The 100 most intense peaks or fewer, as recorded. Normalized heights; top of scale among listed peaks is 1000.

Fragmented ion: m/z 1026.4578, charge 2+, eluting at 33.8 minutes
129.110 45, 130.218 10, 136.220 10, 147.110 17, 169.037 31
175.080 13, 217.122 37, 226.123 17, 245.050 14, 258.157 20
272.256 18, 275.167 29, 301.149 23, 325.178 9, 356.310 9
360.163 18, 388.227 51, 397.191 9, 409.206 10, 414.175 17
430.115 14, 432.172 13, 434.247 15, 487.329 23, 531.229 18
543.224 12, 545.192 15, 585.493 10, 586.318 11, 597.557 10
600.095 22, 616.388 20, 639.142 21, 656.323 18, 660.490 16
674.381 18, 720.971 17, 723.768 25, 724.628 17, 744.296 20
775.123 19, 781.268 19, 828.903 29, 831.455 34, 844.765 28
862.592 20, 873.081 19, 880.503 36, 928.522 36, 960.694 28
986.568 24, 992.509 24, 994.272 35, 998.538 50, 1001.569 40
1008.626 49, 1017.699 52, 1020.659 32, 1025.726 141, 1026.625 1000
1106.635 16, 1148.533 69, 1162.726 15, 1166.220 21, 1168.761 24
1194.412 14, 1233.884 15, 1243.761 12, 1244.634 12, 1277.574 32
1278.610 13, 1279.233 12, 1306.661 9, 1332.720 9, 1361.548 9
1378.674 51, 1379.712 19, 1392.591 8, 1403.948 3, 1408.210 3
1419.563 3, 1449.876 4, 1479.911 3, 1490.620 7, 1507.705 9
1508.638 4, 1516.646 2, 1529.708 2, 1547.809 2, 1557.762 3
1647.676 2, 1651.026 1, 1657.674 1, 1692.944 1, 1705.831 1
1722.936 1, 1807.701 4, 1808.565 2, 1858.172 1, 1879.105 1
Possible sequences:
1. LMDGQETEDSDSQEVLQK (0.99)
Modified residues: none; Precursor mass error: +0.5 ppm; From protein: U3 small nucleolar RNA-associated protein 14 homolog B (Utp14b, Q6EJB6); Location: 434-451; Organism: Mus musculus; Measured neutral mass: 2050.901 Da; Order not shown by the fragments: L1-D3, G4-Q5, D9-D11, S12-Q13, V15-L16
Identified fragments:
mz,ion
147.110,y1
275.167,y2
360.163,b3
487.329,y4
616.388,y5
831.455,y7
1148.533,y10
1277.574,y11
1378.674,y12
1419.563,b13-NH3
1490.620,y13-NH3
1507.705,y13
1647.676,b15-NH3

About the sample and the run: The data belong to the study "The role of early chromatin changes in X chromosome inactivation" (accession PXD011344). The specimen is from Mus musculus. Sample details: strain: TX1072 female embryonic stem cell line or derived clone; material: embryonic stem cell nuclear extract; extract: anti-FLAG immunoprecipitation, on-bead digest. The digestion used trypsin. The instrument was Orbitrap Fusion, and the fragmentation method was HCD.